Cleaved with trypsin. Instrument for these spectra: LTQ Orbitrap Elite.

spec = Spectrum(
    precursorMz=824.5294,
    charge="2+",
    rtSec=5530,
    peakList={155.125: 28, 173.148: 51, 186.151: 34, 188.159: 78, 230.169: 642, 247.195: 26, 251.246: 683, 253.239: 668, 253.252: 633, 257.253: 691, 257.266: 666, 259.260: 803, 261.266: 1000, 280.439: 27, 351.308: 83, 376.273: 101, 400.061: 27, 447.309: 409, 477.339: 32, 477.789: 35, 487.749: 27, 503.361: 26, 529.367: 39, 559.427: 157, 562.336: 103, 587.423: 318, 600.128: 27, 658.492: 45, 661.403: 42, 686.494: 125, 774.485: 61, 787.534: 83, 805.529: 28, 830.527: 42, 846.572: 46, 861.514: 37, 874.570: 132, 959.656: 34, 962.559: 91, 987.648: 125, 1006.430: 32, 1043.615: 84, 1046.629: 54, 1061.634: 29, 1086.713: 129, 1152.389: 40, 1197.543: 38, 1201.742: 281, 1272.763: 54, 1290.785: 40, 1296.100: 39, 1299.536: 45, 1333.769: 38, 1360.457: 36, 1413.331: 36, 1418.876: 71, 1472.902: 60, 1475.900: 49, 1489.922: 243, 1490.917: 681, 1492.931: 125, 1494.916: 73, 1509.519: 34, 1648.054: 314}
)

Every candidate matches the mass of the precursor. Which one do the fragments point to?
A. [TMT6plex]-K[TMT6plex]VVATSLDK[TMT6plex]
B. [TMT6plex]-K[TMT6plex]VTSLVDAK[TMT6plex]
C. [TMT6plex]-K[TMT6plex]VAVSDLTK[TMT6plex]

B ([TMT6plex]-K[TMT6plex]VTSLVDAK[TMT6plex]).

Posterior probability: 99%
Ion assignments: tag ion at 230.169 | y1 at 376.273 | y2 at 447.309 | a1 at 559.427 | y3 at 562.336 | b1 at 587.423 | a2 at 658.492 | y4 at 661.403 | b2 at 686.494 | y5 at 774.485 | b3 at 787.534 | a4 at 846.572 | y6 at 861.514 | b4 at 874.570 | a5 at 959.656 | y7 at 962.559 | b5 at 987.648 | y8-H2O at 1043.615 | y8 at 1061.634 | b6 at 1086.713 | b7 at 1201.742 | p at 1648.054